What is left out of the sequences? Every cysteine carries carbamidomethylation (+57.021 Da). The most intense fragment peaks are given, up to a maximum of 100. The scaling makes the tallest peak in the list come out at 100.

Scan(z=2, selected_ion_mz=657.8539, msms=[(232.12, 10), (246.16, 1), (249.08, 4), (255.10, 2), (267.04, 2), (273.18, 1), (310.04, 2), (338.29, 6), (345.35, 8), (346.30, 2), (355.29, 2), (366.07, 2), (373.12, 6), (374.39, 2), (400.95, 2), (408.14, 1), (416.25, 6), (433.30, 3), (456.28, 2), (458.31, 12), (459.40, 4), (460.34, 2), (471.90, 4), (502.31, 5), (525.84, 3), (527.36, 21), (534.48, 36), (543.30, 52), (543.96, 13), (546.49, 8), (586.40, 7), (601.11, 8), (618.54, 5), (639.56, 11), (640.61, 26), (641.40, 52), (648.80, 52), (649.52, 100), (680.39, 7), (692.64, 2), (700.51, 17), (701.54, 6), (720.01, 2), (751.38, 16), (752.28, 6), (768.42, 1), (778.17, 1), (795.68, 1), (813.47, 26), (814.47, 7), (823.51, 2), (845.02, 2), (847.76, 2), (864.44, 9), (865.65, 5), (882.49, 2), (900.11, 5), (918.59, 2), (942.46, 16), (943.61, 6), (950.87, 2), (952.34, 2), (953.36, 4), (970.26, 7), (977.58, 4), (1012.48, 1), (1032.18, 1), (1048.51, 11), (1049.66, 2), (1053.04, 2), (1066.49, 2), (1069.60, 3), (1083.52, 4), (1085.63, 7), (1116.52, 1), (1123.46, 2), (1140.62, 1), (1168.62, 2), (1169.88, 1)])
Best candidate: NDE[Methyl]ELNKLLGR
Match probability: 90%
Elemental formula: C55H95N17O20 | Calculated mass: 1313.6939 Da | Mass error: -0.5 ppm | Share of listed intensity explained: 43% | Bonds covered: 9 of 10 | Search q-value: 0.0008 | Measured neutral mass: 1313.693 Da | Order taken from the database: G10-R11
Fragment annotation: y2 (232.12), y3 (345.35), b3 (373.12), y4 (458.31), y4 13C (459.40), y8++ (471.90), b4 (502.31), y9-H2O++ (534.48), y9++ (543.30), y5 (586.40), y10++ (601.11), precursor-H2O++ (648.80), y6 (700.51), y6 13C (701.54), y7 (813.47), y7 13C (814.47), y8 (942.46), y8 13C (943.61), b8-NH3 (953.36), b9 (1083.52), y9 (1085.63)

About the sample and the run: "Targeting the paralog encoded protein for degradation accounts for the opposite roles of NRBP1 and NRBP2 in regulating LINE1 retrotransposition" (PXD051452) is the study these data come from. Sample origin: Homo sapiens. The protease here was trypsin. Fragments were measured at unit resolution, so match them within 0.5 m/z.